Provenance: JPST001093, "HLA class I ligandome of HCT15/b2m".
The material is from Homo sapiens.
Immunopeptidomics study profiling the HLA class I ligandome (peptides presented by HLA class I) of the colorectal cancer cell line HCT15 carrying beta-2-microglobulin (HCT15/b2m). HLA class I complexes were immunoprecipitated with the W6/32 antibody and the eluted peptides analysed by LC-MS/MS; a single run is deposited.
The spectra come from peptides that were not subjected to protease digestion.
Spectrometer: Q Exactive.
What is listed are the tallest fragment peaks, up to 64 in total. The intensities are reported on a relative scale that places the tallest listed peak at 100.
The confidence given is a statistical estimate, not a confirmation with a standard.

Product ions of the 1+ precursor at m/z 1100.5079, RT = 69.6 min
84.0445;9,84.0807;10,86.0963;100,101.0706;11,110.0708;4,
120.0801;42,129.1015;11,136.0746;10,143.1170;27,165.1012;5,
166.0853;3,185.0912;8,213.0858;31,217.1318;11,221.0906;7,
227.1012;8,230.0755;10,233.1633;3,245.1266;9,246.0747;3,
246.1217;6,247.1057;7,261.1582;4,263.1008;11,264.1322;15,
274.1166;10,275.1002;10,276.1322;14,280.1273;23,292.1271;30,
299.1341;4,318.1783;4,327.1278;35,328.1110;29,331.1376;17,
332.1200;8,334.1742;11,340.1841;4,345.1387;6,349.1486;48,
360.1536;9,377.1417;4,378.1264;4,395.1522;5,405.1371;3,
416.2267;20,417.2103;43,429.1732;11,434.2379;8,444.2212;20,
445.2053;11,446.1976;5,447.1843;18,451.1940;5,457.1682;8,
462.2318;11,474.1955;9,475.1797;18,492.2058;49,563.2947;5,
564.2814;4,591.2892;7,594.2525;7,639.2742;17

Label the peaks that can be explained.
y1 +F 166.09
y2 +N 280.13
y3 +D 395.15
y4 +P 492.21
y5 +F 639.27
b2 +QY 292.13
b3 +G 349.15
b4 +I 462.23
y3-H2O 377.14
y4-H2O 474.20
y4-NH3 475.18
b4-H2O 444.22
b4-NH3 445.21
b5-H2O 591.29
a1 101.07
a2 264.13
a4 434.24
int(PD-CO) 185.09
int(PD) 213.09
int(FP-CO) 217.13
int(YG) 221.09
int(DN) 230.08
int(IF-CO) 233.16
int(FP) 245.13
int(IF) 261.16
int(GIF) 318.18
int(PDN) 327.13
int(YGI) 334.17
int(FPD) 360.15
immonium Q-NH3 84.04
immonium L/I 86.10
immonium F 120.08
immonium Y 136.07

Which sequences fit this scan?
QYGIFPDNF (99%)

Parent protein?
Small ribosomal subunit protein mS27 (MRPS27, Q92552), residues 134 to 142.

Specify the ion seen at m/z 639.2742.
The signal at m/z 639.2742 is annotated y5: the last 5 residues (FPDNF), charge 1+.

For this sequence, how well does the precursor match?
The error is +2.9 ppm relative to the theoretical m/z of 1100.5047.